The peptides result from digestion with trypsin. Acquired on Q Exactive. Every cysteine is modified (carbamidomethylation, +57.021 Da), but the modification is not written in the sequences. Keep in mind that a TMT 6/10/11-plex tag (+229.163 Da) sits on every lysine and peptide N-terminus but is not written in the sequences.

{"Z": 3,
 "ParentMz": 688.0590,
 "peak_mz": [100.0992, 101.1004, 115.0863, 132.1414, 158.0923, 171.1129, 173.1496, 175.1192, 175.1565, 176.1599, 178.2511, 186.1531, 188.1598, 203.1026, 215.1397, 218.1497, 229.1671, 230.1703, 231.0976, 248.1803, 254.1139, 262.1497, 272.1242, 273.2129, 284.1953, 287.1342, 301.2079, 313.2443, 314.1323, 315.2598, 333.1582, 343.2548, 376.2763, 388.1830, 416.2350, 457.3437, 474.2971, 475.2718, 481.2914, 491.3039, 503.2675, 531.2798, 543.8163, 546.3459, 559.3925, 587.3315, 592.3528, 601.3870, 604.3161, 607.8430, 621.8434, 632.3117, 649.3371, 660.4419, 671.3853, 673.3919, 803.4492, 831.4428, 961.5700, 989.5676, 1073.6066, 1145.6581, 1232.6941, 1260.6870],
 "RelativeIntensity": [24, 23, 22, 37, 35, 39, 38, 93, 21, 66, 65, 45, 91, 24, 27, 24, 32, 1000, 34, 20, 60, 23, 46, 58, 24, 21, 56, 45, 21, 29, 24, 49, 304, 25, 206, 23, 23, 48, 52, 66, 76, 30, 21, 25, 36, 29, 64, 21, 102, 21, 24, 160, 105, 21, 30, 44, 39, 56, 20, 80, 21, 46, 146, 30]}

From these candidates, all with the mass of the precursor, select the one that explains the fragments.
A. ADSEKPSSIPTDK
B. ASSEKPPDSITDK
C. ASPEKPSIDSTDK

(A)
The matched b and y ions number 12 for A, 8 for B and 4 for C.

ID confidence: 0.99
What each peak is: tag ion 230.17 | int. PSS-H2O 254.11 | int. PSS 272.12 | a1 273.21 | b1 301.21 | y1 376.28 | b2 416.24 | a3 475.27 | y2 491.30 | b3 503.27 | b6^2+ 543.82 | b7^2+ 587.33 | y3 592.35 | a4 604.32 | b8-H2O^2+ 621.84 | b4 632.31 | a5 961.57 | b5 989.57 | y8 1073.61 | a8 1232.69 | b8 1260.69